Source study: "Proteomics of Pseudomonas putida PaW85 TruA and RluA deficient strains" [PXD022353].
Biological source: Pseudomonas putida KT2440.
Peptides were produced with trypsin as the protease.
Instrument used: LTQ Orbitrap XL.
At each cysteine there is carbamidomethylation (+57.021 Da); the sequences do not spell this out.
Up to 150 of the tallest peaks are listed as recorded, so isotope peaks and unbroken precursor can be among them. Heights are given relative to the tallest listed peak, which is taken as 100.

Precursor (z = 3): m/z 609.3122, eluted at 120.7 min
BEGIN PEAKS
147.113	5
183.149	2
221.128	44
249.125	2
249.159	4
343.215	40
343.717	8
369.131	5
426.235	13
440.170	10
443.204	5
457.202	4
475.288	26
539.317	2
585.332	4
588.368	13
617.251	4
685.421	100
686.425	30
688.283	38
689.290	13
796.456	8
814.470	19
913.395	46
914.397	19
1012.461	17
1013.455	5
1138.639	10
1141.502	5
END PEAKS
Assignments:
- 147.113: y1
- 221.128: a2
- 249.125: b2
- 343.215: y7 2+
- 343.717: y7 2+ isotope
- 369.131: CAH internal
- 426.235: PLGSA internal
- 440.170: CAHA internal
- 457.202: b9 2+
- 475.288: y5
- 539.317: PLGSAI internal
- 588.368: y6
- 617.251: b5
- 685.421: y7
- 686.425: y7 isotope
- 688.283: b6
- 689.290: b6 isotope
- 796.456: y8-H2O
- 814.470: y8
- 913.395: b9
- 914.397: b9 isotope
- 1012.461: b10
- 1138.639: y12
- 1141.502: b11
Peptide candidates:
1) TFCAHAPGAVEPLGSAIK | almost certain
Mods: only the fixed ones; Elemental formula: C81H128N22O24S; Mass error: -2.5 ppm; Cleavages seen: 9 of 17; Source protein: NADH-quinone oxidoreductase subunit F (nuoF, Q88FH3); Location: 406-423; Observed mass: 1824.915 Da